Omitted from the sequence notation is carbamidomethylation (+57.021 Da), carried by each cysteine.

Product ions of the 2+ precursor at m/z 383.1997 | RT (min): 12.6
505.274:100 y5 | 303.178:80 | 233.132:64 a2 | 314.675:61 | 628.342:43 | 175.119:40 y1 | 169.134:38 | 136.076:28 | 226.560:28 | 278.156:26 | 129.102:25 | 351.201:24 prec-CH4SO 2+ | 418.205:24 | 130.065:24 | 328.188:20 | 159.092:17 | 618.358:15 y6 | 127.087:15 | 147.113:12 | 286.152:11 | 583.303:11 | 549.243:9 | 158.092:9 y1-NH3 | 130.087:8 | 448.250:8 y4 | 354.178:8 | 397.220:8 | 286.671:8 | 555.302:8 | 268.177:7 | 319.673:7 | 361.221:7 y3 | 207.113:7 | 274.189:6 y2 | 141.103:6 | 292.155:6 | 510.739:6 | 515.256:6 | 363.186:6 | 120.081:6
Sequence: M[Oxidation]IGSSVR
Conf.: near certain, 99%
Other contenders: none close
PTMs: oxidation on M1
Precursor error: -0.3 ppm

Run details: Species of origin: Fomitopsis pinicola. Enzyme: trypsin. The mass spectrometer was Orbitrap Exploris 480.